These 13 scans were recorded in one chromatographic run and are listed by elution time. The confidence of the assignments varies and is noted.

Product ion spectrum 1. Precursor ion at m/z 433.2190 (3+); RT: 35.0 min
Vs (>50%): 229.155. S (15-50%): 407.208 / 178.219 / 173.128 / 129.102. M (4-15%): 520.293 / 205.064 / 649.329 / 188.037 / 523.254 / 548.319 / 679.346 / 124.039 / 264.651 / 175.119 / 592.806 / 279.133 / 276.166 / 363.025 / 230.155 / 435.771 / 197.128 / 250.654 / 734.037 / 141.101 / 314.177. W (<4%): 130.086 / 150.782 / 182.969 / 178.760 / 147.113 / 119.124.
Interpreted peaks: y1 = 175.119 | y2 = 276.166 | y3 = 407.208 | y4 = 520.293 | y5 = 649.329
Peptide matches:
#1 KK(gg)MM(ox)EIMTR (weak, 60%)
#2 KK(gg)M(ox)MEIMTR (very weak, 25%)
#3 K(gg)KM(ox)MEIMTR (very weak, 10%)

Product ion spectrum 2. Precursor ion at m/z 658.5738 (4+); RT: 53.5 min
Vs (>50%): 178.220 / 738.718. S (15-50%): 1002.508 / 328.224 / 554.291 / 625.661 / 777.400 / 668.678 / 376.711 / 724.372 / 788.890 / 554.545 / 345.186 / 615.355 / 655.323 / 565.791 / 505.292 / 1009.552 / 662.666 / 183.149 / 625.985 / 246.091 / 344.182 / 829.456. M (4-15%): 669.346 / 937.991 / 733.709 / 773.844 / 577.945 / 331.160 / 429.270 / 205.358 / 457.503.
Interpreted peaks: y6^2 = 376.711 | y5 = 615.355 | y16^3 = 625.661 | y17^3 = 668.678 | y13^2 = 724.372 | y19^3 = 738.718 | y16^2 = 937.991 | y17^2 = 1002.508 | y9 = 1009.552
Peptide matches:
#1 GDMNPLEGK(gg)QDSHVGTVHAQLQR (strong, 90%)
Calculated monoisotopic mass: 2630.2619 Da; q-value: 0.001

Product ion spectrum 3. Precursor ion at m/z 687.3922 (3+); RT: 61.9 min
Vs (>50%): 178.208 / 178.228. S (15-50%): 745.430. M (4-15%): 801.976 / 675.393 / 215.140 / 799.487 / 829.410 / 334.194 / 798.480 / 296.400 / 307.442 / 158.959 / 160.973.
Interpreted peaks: a2 = 215.140 | y12^2 = 745.430 | y7 = 798.480 | y13^2 = 801.976
Peptide matches:
#1 EINTILK(gg)AQHPNIVTVR (weak, 60%)

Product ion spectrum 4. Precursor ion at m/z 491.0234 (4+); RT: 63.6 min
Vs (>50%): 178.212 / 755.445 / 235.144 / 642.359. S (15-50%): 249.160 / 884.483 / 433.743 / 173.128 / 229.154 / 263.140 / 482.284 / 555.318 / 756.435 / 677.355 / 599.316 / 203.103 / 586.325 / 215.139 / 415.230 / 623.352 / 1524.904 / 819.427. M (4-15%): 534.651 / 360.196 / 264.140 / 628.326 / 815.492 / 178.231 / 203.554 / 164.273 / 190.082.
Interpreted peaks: a2 = 235.144 | b2 = 263.140 | int. TK(gg)A = 415.230 | y8-H2O^2 = 433.743 | y5 = 555.318 | y11^2 = 586.325 | y6 = 642.359 | b5 = 677.355 | y7 = 755.445 | y8 = 884.483
Peptide matches:
#1 VYTK(gg)ALSSLELSSHLAK (strong, 90%)
Calculated monoisotopic mass: 1960.0629 Da; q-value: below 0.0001

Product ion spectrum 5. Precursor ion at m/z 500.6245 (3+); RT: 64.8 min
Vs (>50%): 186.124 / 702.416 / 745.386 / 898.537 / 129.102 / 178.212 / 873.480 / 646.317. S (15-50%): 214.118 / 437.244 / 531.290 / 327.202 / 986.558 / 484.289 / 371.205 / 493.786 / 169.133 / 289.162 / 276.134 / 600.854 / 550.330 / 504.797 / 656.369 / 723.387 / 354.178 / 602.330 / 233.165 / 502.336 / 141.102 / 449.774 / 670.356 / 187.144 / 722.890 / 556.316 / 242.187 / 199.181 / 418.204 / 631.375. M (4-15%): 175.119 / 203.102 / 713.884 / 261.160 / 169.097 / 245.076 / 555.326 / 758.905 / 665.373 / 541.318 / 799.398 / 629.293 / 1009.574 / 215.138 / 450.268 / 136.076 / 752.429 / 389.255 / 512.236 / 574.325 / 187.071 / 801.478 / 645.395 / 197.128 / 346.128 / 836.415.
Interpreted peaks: y1-H2O = 129.102 | a2 = 186.124 | b2 = 214.118 | b3 = 327.202 | y2 = 389.255 | y7^2 = 449.774 | y3 = 502.336 | y8-H2O^2 = 504.797 | b5 = 602.330 | y4 = 631.375 | y5 = 702.416 | int. PVAELK(gg) = 752.429 | y6 = 801.478 | y7 = 898.537 | y8-NH3 = 1009.574
Peptide matches:
#1 NVIFQPVAELK(gg)K (strong, 95%)
Calculated monoisotopic mass: 1498.8508 Da; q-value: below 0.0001

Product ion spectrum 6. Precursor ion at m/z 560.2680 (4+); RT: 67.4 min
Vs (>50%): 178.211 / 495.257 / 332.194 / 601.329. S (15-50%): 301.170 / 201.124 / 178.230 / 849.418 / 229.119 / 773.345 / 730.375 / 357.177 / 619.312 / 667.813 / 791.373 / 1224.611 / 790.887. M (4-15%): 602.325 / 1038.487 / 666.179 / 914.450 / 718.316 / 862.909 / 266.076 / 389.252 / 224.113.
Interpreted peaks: a2 = 201.124 | b2 = 229.119 | y3 = 332.194 | b3 = 357.177 | y4 = 495.257 | y6 = 773.345 | b6 = 914.450
Peptide matches:
#1 VEQWK(gg)EKFFEDYYGQK (weak, 45%)
#2 VEQWKEK(gg)FFEDYYGQK (weak, 40%)

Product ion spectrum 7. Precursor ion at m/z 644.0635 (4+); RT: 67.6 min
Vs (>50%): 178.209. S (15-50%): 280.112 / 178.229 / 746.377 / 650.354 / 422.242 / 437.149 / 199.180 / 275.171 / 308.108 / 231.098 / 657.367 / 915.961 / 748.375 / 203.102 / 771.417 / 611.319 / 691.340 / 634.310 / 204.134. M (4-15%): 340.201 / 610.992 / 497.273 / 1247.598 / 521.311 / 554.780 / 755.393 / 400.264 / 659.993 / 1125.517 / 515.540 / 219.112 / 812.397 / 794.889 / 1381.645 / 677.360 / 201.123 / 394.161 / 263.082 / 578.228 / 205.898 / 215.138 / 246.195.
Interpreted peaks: a2 = 203.102 | b2 = 231.098 | b3 = 394.161 | y3 = 400.264 | b5-H2O = 578.228 | y16^3 = 610.992 | y6 = 657.367 | y17^3 = 659.993 | y14^2 = 746.377 | y16^2 = 915.961 | y12 = 1247.598
Peptide matches:
#1 TEYMAFPK(gg)PFESSSSIGAEKPR (strong, 90%)
Calculated monoisotopic mass: 2572.2268 Da; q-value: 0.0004

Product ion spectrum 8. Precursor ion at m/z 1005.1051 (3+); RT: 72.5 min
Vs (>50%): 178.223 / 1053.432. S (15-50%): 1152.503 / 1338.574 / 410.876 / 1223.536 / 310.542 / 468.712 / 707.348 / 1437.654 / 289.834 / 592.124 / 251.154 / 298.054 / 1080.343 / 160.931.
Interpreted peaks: y6 = 707.348 | y9 = 1053.432 | y10 = 1152.503 | y11 = 1223.536 | y12 = 1338.574
Peptide matches:
#1 AVIK(gg)NADMSEDMQQDAVDC(cam)ATQAMEK (weak, 60%)

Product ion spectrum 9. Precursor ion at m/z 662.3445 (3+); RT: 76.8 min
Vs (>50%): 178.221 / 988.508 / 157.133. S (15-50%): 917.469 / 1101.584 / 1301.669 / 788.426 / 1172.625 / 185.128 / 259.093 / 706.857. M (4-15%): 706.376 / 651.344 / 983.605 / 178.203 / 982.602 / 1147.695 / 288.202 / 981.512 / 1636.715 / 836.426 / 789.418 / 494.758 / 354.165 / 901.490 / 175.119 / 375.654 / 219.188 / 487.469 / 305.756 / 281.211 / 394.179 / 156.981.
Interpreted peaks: a2 = 157.133 | y1 = 175.119 | b2 = 185.128 | int. EE = 259.093 | y2 = 288.202 | y7^2 = 494.758 | y10^2 = 651.344 | y11-NH3^2 = 706.857 | y5 = 788.426 | y13^2 = 836.426 | y6 = 917.469 | y7 = 988.508 | y8 = 1101.584 | y9 = 1172.625 | y10 = 1301.669
Peptide matches:
#1 ALEELQEALAEK(gg)EELR (very strong, 99%)
Calculated monoisotopic mass: 1984.0113 Da; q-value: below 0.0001

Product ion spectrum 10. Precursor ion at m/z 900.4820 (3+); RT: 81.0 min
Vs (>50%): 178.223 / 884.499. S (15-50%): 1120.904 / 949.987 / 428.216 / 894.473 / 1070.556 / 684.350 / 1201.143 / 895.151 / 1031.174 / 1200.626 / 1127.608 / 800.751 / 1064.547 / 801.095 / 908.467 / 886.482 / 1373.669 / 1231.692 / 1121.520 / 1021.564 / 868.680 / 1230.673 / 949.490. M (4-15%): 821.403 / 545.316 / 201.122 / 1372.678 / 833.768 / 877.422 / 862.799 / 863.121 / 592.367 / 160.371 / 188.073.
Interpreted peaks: b2 = 201.122 | y4 = 545.316 | y18^3 = 800.751 | y13^2 = 821.403 | y7 = 884.499 | precursor-H2O^3 = 894.473 | b14^2 = 908.467 | y15^2 = 949.490 | y8 = 1021.564 | y16^2 = 1070.556 | y18^2 = 1200.626
Peptide matches:
#1 LSVFLK(gg)KQEESQFHPLEWLAR (moderate, 75%)
#2 LSVFLKK(gg)QEESQFHPLEWLAR (very weak, 15%)

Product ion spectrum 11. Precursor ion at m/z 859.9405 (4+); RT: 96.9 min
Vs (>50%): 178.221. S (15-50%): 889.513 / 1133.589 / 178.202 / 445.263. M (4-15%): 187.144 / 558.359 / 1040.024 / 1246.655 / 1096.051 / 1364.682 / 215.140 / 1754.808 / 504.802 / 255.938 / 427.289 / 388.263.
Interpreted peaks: a2 = 187.144 | b2 = 215.140 | b4 = 427.289 | y8^2 = 445.263 | y5 = 558.359 | y8 = 889.513 | b18^2 = 1096.051 | y10 = 1133.589 | y11 = 1246.655
Peptide matches:
#1 TLLVNC(cam)QNK(gg)SLSQSFENLLDEPAYGLIQK (weak, 60%)

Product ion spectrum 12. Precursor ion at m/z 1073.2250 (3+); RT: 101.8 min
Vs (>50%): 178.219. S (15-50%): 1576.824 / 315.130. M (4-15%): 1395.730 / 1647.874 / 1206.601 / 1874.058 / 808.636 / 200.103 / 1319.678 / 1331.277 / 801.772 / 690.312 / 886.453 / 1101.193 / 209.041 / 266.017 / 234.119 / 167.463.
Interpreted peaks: b2 = 200.103 | b3 = 315.130 | y9 = 1206.601 | y10 = 1319.678 | y26^2 = 1395.730 | y13 = 1576.824 | y14 = 1647.874 | y16 = 1874.058
Peptide matches:
#1 AQDIEAGDGTTSVVIIAGSLLDSC(cam)TK(gg)LLQK (strong, 90%)
Calculated monoisotopic mass: 3216.6548 Da; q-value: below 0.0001

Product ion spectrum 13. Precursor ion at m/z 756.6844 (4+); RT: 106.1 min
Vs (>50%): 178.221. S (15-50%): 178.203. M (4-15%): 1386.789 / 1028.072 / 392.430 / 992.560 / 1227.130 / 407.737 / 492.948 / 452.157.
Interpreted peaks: y17^2 = 992.560 | y18^2 = 1028.072 | y12 = 1386.789
Peptide matches:
#1 VLLSVAC(cam)ILAQEQLVVGVADKDLLK(gg)SK (very weak, 30%)
#2 VLLSVAC(cam)ILAQEQLVVGVADK(gg)DLLKSK (very weak, 25%)

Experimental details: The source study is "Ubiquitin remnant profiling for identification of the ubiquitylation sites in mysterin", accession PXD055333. In terms of species, the sample is from Homo sapiens. Conditions of this sample: strain: HEK293T; material: cells; genotype: mysterin wild type overexpression; extract: K-ε-GG ubiquitin remnant peptide enrichment. The protein sample was treated with trypsin for digestion. Tandem mass spectra were obtained on Orbitrap Fusion Lumos by means of HCD fragmentation.